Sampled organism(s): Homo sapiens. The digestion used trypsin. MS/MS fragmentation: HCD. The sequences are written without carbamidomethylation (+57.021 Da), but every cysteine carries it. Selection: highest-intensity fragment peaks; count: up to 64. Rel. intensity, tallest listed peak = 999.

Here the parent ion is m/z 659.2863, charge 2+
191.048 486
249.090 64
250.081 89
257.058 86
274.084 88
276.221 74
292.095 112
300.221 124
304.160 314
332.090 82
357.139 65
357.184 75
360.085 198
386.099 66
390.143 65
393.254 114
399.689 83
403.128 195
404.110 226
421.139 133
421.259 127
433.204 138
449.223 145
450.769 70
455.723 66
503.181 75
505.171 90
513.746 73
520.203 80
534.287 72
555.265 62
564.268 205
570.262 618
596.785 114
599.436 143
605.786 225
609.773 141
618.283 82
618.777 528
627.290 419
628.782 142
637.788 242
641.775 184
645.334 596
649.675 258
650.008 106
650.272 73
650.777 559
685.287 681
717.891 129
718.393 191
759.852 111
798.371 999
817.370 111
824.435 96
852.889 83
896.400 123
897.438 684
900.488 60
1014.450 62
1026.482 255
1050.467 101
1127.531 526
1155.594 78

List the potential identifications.
1) [+43.0058]-M[+15.9949]TEVLDHEER (0.99)

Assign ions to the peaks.
b1 191.048, b2-H2O 274.084, b2 292.095, y2 304.160, b3-CH4SO 357.139, y6++ 399.689, b3-H2O 403.128, b3 421.139, y3 433.204, y7++ 449.223, y8++ 513.746, b4 520.203, y9-H2O++ 555.265, y9++ 564.268, y4 570.262, precursor-CH4SO++ 627.290, precursor-NH3++ 650.777, y5 685.287, y6 798.371, y7 897.438, y8 1026.482, y9 1127.531

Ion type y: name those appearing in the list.
y2, y3, y4, y5, y6, y7, y8 and y9.